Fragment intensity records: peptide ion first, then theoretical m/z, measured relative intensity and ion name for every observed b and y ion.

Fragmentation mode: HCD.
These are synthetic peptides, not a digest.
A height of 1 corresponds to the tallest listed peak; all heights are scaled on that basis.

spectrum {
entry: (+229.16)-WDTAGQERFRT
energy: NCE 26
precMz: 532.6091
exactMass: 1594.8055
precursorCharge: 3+
│ mz │ I │ ion │
│ 290.172 │ 0.010 │ y4(2+) │
│ 482.752 │ 0.010 │ y8(2+) │
│ 531.276 │ 0.080 │ b2 │
│ 533.275 │ 1.000 │ y9(2+) │
│ 590.789 │ 0.010 │ y10(2+) │
│ 632.324 │ 0.030 │ b3 │
│ 703.361 │ 0.020 │ b4 │
│ 760.383 │ 0.010 │ b5 │
}

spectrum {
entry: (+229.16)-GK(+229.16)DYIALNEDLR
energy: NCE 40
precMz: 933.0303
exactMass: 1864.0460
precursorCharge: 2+
│ mz │ I │ ion │
│ 175.119 │ 0.280 │ y1 │
│ 287.192 │ 0.030 │ b1 │
│ 288.203 │ 1.000 │ y2 │
│ 403.230 │ 0.060 │ y3 │
│ 532.273 │ 0.010 │ y4 │
│ 553.834 │ 0.150 │ b6(2+) │
│ 610.376 │ 0.060 │ b7(2+) │
│ 644.450 │ 0.040 │ b2 │
│ 646.315 │ 0.020 │ y5 │
│ 667.398 │ 0.050 │ b8(2+) │
│ 731.919 │ 0.020 │ b9(2+) │
│ 759.477 │ 0.250 │ b3 │
│ 789.432 │ 0.060 │ b10(2+) │
│ 789.938 │ 0.040 │ y11(2+) │
│ 830.437 │ 0.040 │ y7 │
│ 922.540 │ 0.080 │ b4 │
│ 943.521 │ 0.020 │ y8 │
│ 1035.624 │ 0.060 │ b5 │
│ 1106.584 │ 0.160 │ y9 │
│ 1219.745 │ 0.010 │ b7 │
│ 1333.788 │ 0.010 │ b8 │
│ 1462.831 │ 0.010 │ b9 │
│ 1577.858 │ 0.010 │ b10 │
}

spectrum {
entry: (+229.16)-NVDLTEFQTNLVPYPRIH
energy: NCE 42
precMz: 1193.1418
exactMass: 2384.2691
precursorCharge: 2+
│ mz │ I │ ion │
│ 156.077 │ 0.260 │ y1 │
│ 269.161 │ 0.110 │ y2 │
│ 344.213 │ 0.610 │ b1 │
│ 443.282 │ 0.190 │ b2 │
│ 522.315 │ 0.100 │ y4 │
│ 558.308 │ 1.000 │ b3 │
│ 671.393 │ 0.190 │ b4 │
│ 772.440 │ 0.140 │ b5 │
│ 782.431 │ 0.240 │ y6 │
│ 881.499 │ 0.060 │ y7 │
│ 901.483 │ 0.300 │ b6 │
│ 1048.551 │ 0.060 │ b7 │
│ 1176.610 │ 0.070 │ b8 │
│ 1391.700 │ 0.060 │ b10 │
│ 1484.801 │ 0.040 │ y12 │
│ 1613.844 │ 0.050 │ y13 │
}

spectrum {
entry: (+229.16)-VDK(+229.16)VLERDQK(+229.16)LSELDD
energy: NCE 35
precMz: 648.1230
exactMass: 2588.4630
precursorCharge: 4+
│ mz │ I │ ion │
│ 134.045 │ 0.190 │ y1 │
│ 249.072 │ 0.345 │ y2 │
│ 329.239 │ 0.086 │ b1 │
│ 362.156 │ 0.155 │ y3 │
│ 401.265 │ 0.086 │ b3(2+) │
│ 433.611 │ 0.069 │ b7(3+) │
│ 444.266 │ 0.517 │ b2 │
│ 450.800 │ 0.276 │ b4(2+) │
│ 471.954 │ 1.000 │ b8(3+) │
│ 507.342 │ 0.172 │ b5(2+) │
│ 514.640 │ 0.086 │ b9(3+) │
│ 571.863 │ 0.328 │ b6(2+) │
│ 633.726 │ 0.103 │ b10(3+) │
│ 707.427 │ 0.138 │ b8(2+) │
│ 716.076 │ 0.965 │ y14(3+) │
│ 724.383 │ 0.224 │ y10(2+) │
│ 743.445 │ 0.448 │ b13(3+) │
│ 754.418 │ 0.190 │ y15(3+) │
│ 771.456 │ 0.103 │ b9(2+) │
│ 781.140 │ 0.241 │ b14(3+) │
│ 1176.631 │ 0.121 │ y8 │
}

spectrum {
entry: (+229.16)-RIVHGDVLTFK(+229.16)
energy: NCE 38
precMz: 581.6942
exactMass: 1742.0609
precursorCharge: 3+
│ mz │ I │ ion │
│ 368.245 │ 0.050 │ b4(2+) │
│ 376.276 │ 0.280 │ y1 │
│ 386.271 │ 0.040 │ b1 │
│ 396.756 │ 0.040 │ b5(2+) │
│ 418.776 │ 0.020 │ y5(2+) │
│ 454.269 │ 1.000 │ b6(2+) │
│ 503.803 │ 0.220 │ b7(2+) │
│ 504.800 │ 0.020 │ y7(2+) │
│ 523.344 │ 0.210 │ y2 │
│ 560.345 │ 0.140 │ b8(2+) │
│ 598.424 │ 0.010 │ b3 │
│ 610.869 │ 0.030 │ b9(2+) │
│ 624.392 │ 0.310 │ y3 │
│ 684.404 │ 0.020 │ b10(2+) │
│ 735.483 │ 0.010 │ b4 │
│ 737.476 │ 0.140 │ y4 │
│ 792.504 │ 0.030 │ b5 │
│ 836.544 │ 0.070 │ y5 │
│ 907.531 │ 0.060 │ b6 │
│ 951.571 │ 0.030 │ y6 │
│ 1006.600 │ 0.040 │ b7 │
│ 1008.593 │ 0.020 │ y7 │
}

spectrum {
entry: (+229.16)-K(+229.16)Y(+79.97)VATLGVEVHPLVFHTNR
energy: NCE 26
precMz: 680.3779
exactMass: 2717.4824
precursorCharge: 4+
│ mz │ I │ ion │
│ 175.119 │ 0.020 │ y1 │
│ 387.206 │ 0.030 │ y6(2+) │
│ 465.267 │ 0.030 │ b3(2+) │
│ 492.275 │ 0.650 │ y8(2+) │
│ 500.785 │ 0.040 │ b4(2+) │
│ 527.268 │ 0.030 │ y4 │
│ 551.309 │ 0.030 │ b5(2+) │
│ 560.804 │ 0.170 │ y9(2+) │
│ 579.323 │ 0.930 │ b11(3+) │
│ 607.851 │ 0.110 │ b6(2+) │
│ 610.338 │ 0.300 │ y10(2+) │
│ 611.674 │ 0.040 │ b12(3+) │
│ 636.362 │ 0.120 │ b7(2+) │
│ 649.369 │ 0.170 │ b13(3+) │
│ 674.337 │ 0.150 │ y5 │
│ 682.392 │ 0.200 │ b14(3+) │
│ 685.896 │ 0.100 │ b8(2+) │
│ 731.414 │ 0.070 │ b15(3+) │
│ 750.417 │ 1.000 │ b9(2+) │
│ 752.905 │ 0.050 │ y13(2+) │
│ 773.405 │ 0.120 │ y6 │
│ 799.952 │ 0.640 │ b10(2+) │
│ 848.798 │ 0.050 │ b18(3+) │
│ 868.481 │ 0.240 │ b11(2+) │
│ 983.542 │ 0.700 │ y8 │
}

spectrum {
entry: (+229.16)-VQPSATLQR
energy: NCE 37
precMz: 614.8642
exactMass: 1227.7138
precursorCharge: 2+
│ mz │ I │ ion │
│ 175.119 │ 1.000 │ y1 │
│ 303.178 │ 0.080 │ y2 │
│ 329.239 │ 0.280 │ b1 │
│ 457.297 │ 0.320 │ b2 │
│ 588.346 │ 0.040 │ y5 │
│ 641.382 │ 0.080 │ b4 │
│ 675.378 │ 0.080 │ y6 │
│ 712.419 │ 0.200 │ b5 │
│ 772.431 │ 0.520 │ y7 │
│ 813.467 │ 0.480 │ b6 │
│ 900.490 │ 0.280 │ y8 │
│ 926.551 │ 0.240 │ b7 │
}

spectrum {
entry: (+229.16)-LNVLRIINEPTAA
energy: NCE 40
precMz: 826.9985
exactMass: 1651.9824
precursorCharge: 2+
│ mz │ I │ ion │
│ 161.092 │ 0.167 │ y2 │
│ 262.140 │ 0.214 │ y3 │
│ 343.254 │ 0.714 │ b1 │
│ 359.193 │ 0.524 │ y4 │
│ 457.297 │ 0.667 │ b2 │
│ 469.821 │ 0.131 │ b6(2+) │
│ 526.363 │ 0.202 │ b7(2+) │
│ 556.366 │ 1.000 │ b3 │
│ 583.385 │ 0.464 │ b8(2+) │
│ 647.906 │ 0.655 │ b9(2+) │
│ 669.450 │ 0.512 │ b4 │
│ 696.432 │ 0.428 │ b10(2+) │
│ 746.956 │ 0.262 │ b11(2+) │
│ 782.475 │ 0.071 │ b12(2+) │
│ 825.551 │ 0.119 │ b5 │
│ 938.635 │ 0.095 │ b6 │
│ 984.547 │ 0.060 │ y9 │
│ 1051.719 │ 0.048 │ b7 │
│ 1097.631 │ 0.071 │ y10 │
│ 1165.762 │ 0.119 │ b8 │
│ 1196.700 │ 0.071 │ y11 │
│ 1294.804 │ 0.179 │ b9 │
│ 1310.743 │ 0.250 │ y12 │
}

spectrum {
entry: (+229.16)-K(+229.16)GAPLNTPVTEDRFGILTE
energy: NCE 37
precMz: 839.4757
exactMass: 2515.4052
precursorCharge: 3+
│ mz │ I │ ion │
│ 148.060 │ 0.100 │ y1 │
│ 249.108 │ 0.190 │ y2 │
│ 294.218 │ 0.050 │ b1(2+) │
│ 322.728 │ 0.120 │ b2(2+) │
│ 358.247 │ 0.770 │ b3(2+) │
│ 362.192 │ 0.010 │ y3 │
│ 406.773 │ 0.200 │ b4(2+) │
│ 463.315 │ 0.440 │ b5(2+) │
│ 520.337 │ 1.000 │ b6(2+) │
│ 570.861 │ 0.310 │ b7(2+) │
│ 587.428 │ 0.120 │ b1 │
│ 644.450 │ 0.110 │ b2 │
│ 668.921 │ 0.060 │ b9(2+) │
│ 715.487 │ 0.240 │ b3 │
│ 719.445 │ 0.020 │ b10(2+) │
│ 835.467 │ 0.190 │ y7 │
│ 841.480 │ 0.010 │ b12(2+) │
│ 925.624 │ 0.050 │ b5 │
│ 950.494 │ 0.100 │ y8 │
│ 1021.575 │ 0.020 │ b15(2+) │
│ 1039.666 │ 0.110 │ b6 │
│ 1078.117 │ 0.020 │ b16(2+) │
│ 1079.537 │ 0.040 │ y9 │
│ 1140.714 │ 0.040 │ b7 │
│ 1180.584 │ 0.150 │ y10 │
│ 1279.653 │ 0.060 │ y11 │
│ 1376.706 │ 0.260 │ y12 │
│ 1477.753 │ 0.030 │ y13 │
│ 1591.796 │ 0.020 │ y14 │
}

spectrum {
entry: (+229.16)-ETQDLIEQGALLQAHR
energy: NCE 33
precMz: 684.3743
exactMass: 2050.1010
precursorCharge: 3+
│ mz │ I │ ion │
│ 175.119 │ 0.170 │ y1 │
│ 312.178 │ 0.110 │ y2 │
│ 312.682 │ 0.040 │ y5(2+) │
│ 359.213 │ 0.050 │ b1 │
│ 369.224 │ 0.040 │ y6(2+) │
│ 383.215 │ 0.170 │ y3 │
│ 404.743 │ 0.030 │ y7(2+) │
│ 433.254 │ 0.040 │ y8(2+) │
│ 460.260 │ 0.050 │ b2 │
│ 497.283 │ 0.020 │ y9(2+) │
│ 511.274 │ 0.260 │ y4 │
│ 561.804 │ 0.030 │ y10(2+) │
│ 588.319 │ 0.080 │ b3 │
│ 618.346 │ 0.010 │ y11(2+) │
│ 624.358 │ 0.320 │ y5 │
│ 703.346 │ 1.000 │ b4 │
│ 737.442 │ 0.230 │ y6 │
│ 808.479 │ 0.130 │ y7 │
│ 816.430 │ 0.910 │ b5 │
│ 865.500 │ 0.470 │ y8 │
│ 929.514 │ 0.300 │ b6 │
│ 993.559 │ 0.200 │ y9 │
│ 1058.557 │ 0.150 │ b7 │
│ 1122.601 │ 0.220 │ y10 │
│ 1186.615 │ 0.010 │ b8 │
│ 1235.686 │ 0.030 │ y11 │
│ 1243.637 │ 0.010 │ b9 │
│ 1314.674 │ 0.020 │ b10 │
}

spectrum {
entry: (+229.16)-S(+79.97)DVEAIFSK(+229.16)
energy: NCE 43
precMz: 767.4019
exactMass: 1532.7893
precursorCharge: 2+
│ mz │ I │ ion │
│ 376.276 │ 0.940 │ y1 │
│ 397.169 │ 0.220 │ b1 │
│ 463.308 │ 1.000 │ y2 │
│ 512.195 │ 0.350 │ b2 │
│ 610.376 │ 1.000 │ y3 │
│ 611.264 │ 0.120 │ b3 │
│ 723.460 │ 0.260 │ y4 │
│ 740.307 │ 0.210 │ b4 │
│ 794.497 │ 0.220 │ y5 │
│ 811.344 │ 0.090 │ b5 │
│ 923.540 │ 0.100 │ y6 │
│ 1022.608 │ 0.090 │ y7 │
│ 1137.635 │ 0.030 │ y8 │
}

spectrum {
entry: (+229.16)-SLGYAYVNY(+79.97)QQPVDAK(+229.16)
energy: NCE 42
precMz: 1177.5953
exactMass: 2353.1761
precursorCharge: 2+
│ mz │ I │ ion │
│ 317.202 │ 0.580 │ b1 │
│ 376.276 │ 0.410 │ y1 │
│ 430.286 │ 0.310 │ b2 │
│ 447.313 │ 1.000 │ y2 │
│ 487.308 │ 0.640 │ b3 │
│ 562.340 │ 0.290 │ y3 │
│ 650.371 │ 0.710 │ b4 │
│ 661.408 │ 0.040 │ y4 │
│ 721.408 │ 0.770 │ b5 │
│ 758.461 │ 0.490 │ y5 │
│ 884.472 │ 0.460 │ b6 │
│ 886.520 │ 0.030 │ y6 │
│ 983.540 │ 0.150 │ b7 │
│ 1014.578 │ 0.020 │ y7 │
│ 1097.583 │ 0.150 │ b8 │
│ 1340.613 │ 0.020 │ b9 │
}

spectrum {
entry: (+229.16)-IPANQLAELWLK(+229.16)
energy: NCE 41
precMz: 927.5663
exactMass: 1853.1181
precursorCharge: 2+
│ mz │ I │ ion │
│ 343.254 │ 1.000 │ b1 │
│ 376.276 │ 0.730 │ y1 │
│ 440.307 │ 0.070 │ b2 │
│ 489.360 │ 0.490 │ y2 │
│ 511.344 │ 0.100 │ b3 │
│ 625.387 │ 0.100 │ b4 │
│ 675.439 │ 0.400 │ y3 │
│ 753.446 │ 0.170 │ b5 │
│ 788.523 │ 0.210 │ y4 │
│ 866.530 │ 0.080 │ b6 │
│ 917.566 │ 0.110 │ y5 │
│ 937.567 │ 0.070 │ b7 │
│ 988.603 │ 0.150 │ y6 │
│ 1066.609 │ 0.130 │ b8 │
│ 1101.687 │ 0.060 │ y7 │
│ 1179.693 │ 0.040 │ b9 │
│ 1229.745 │ 0.010 │ y8 │
│ 1343.788 │ 0.010 │ y9 │
│ 1365.773 │ 0.010 │ b10 │
│ 1511.878 │ 0.050 │ y11 │
}